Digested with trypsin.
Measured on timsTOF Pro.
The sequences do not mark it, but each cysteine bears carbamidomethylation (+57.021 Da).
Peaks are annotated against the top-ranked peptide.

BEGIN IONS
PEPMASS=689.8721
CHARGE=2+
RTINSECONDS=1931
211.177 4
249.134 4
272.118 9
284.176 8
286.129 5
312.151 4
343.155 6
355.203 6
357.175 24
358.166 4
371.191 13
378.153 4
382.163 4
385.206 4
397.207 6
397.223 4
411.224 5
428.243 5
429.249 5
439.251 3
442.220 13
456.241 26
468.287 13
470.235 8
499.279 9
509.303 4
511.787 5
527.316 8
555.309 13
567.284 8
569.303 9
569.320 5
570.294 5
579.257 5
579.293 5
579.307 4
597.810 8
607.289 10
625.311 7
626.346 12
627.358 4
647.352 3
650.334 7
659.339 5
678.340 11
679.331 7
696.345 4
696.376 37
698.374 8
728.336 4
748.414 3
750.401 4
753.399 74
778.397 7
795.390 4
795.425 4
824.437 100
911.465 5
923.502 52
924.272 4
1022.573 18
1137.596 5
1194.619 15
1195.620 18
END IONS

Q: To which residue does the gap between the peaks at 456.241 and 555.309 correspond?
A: The gap equals 99.068 and corresponds to valine (V), which has a residue mass of 99.068.

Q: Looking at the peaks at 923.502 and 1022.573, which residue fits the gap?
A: The gap amounts to 99.071; the matching residue is valine (V) at residue mass 99.068.

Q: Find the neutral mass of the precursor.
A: Evaluating 2 × (m/z − 1.00728) gives 1377.730 Da.

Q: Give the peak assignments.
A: y3 +AHK = 355.203; y4 +L = 468.287; y6 +PM = 696.376; y7 +G = 753.399; y8 +A = 824.437; y9 +V = 923.502; y10 +V = 1022.573; y10++ = 511.787; y11 +D = 1137.596; y11++ = 569.303; y12 +G = 1194.619; y12++ = 597.810; b4 = 357.175; b5 +V = 456.241; b6 +V = 555.309; b7 +A = 626.346; b10 +GPM = 911.465; a6 = 527.316; internal-GDVV = 371.191; internal-IGDV = 385.206; y12 isotope = 1195.620

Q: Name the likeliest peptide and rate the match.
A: AIGDVVAGPMLAHK - 99%

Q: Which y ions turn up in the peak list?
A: y3, y4, y6, y7, y8, y9, y10, y11 and y12.